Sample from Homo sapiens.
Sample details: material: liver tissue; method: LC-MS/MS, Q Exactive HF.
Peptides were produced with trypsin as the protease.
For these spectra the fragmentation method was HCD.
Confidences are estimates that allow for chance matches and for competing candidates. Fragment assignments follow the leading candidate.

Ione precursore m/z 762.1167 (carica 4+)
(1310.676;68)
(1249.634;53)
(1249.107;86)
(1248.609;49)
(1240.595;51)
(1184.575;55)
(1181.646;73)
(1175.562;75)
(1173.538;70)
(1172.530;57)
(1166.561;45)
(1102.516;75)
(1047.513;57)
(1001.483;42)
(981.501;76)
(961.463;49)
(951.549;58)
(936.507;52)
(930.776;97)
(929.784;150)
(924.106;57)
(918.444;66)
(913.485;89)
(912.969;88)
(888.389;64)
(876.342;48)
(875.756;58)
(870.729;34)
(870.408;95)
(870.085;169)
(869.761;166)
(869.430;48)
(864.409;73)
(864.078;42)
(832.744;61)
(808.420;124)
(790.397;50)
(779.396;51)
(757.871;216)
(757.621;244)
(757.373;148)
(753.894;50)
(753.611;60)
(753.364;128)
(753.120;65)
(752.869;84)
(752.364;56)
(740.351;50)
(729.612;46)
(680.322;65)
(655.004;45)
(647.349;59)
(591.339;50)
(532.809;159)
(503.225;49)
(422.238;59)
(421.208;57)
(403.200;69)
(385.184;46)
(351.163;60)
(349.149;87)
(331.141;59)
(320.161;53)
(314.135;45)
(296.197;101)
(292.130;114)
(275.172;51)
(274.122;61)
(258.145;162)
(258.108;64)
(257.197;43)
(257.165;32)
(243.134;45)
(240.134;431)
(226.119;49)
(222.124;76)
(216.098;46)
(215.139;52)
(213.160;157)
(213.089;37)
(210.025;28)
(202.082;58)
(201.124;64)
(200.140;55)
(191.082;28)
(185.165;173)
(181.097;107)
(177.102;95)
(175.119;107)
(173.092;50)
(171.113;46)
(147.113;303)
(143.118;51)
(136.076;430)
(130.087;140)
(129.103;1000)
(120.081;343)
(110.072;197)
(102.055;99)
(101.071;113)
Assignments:
y(1) +K: 147.113
y(2) +Q: 275.172
y(3) +F: 422.238
y(5) +EE: 680.322
y(6) +K: 808.420
y(7) +K: 936.507
y(8) 2+ +K: 532.809
y(14) 2+: 912.969
y(15) 2+ +H: 981.501
y(19) 2+: 1248.609
y(19) 3+: 832.744
y(20) 3+ +Q(deam): 875.756
b(2) +EK: 258.145
b(3) +Y: 421.208
y(1)-H2O: 129.103
y(1)-NH3: 130.087
y(6)-H2O: 790.397
y(18)-NH3 2+: 1175.562
b(2)-H2O: 240.134
b(3)-H2O: 403.200
b(5)-H2O 2+: 331.141
a(1): 102.055
precursor-H2O 4+: 757.621
precursor-NH3 4+: 757.871
imm Q: 101.071
imm H: 110.072
imm F: 120.081
imm Y: 136.076
y(19) 2+ 13C: 1249.107
Top hit: EKYQ(deam)EEFEHFQQELDKKKEEFQK
Est. probability: 30%
Alternatives: EKYQEEFEHFQQ(deam)ELDKKKEEFQK - 30%; EKYQEEFEHFQ(deam)QELDKKKEEFQK - 25%; EKYQEEFEHFQQELDKKKEEFQK with an M+1 precursor - 10%
Organism: Homo sapiens; Precursor neutral mass: 3044.438 Da